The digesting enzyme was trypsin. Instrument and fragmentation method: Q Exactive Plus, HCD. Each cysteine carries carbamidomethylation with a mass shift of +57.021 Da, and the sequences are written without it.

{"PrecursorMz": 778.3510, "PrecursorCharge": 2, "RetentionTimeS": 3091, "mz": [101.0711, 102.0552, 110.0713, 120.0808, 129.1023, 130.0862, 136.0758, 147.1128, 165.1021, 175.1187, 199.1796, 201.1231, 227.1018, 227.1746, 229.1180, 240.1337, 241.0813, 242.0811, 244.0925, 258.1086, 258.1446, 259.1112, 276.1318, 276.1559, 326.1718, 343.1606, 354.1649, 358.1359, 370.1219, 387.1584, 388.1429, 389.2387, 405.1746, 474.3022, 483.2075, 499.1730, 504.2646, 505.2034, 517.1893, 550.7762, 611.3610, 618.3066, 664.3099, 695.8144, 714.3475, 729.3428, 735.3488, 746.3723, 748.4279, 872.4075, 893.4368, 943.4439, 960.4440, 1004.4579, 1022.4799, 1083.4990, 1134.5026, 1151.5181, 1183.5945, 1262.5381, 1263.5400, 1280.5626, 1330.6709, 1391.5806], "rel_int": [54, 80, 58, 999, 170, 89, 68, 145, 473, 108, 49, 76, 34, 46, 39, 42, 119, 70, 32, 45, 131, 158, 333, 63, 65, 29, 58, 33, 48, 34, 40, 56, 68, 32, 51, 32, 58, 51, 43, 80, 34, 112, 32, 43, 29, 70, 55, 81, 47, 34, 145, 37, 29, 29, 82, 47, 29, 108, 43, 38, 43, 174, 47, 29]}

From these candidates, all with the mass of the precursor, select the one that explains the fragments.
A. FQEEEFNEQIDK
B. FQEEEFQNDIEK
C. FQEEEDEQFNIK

Best fit: B
Ion types: b and y; matched: 8 for A, 12 for B and 7 for C.

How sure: secure
Peak assignments:
147.1128  y1
276.1559  y2
389.2387  y3
504.2646  y4
618.3066  y5
746.3723  y6
893.4368  y7
1022.4799  y8
1151.5181  y9
276.1318  b2
405.1746  b3
1280.5626  b10
129.1023  y1-H2O
130.0862  y1-NH3
258.1446  y2-H2O
729.3428  y6-NH3
1004.4579  y8-H2O
1134.5026  y9-NH3
695.8144  y11-H2O(2+)
259.1112  b2-NH3
388.1429  b3-NH3
517.1893  b4-NH3
1262.5381  b10-H2O
1391.5806  b11-H2O
201.1231  int(DI-CO)
229.1180  int(DI)
258.1086  int(QE)
343.1606  int(NDI)
358.1359  int(QND)
505.2034  int(FQND)
101.0711  Q immonium
102.0552  E immonium
120.0808  F immonium
1263.5400  b10-H2O M+1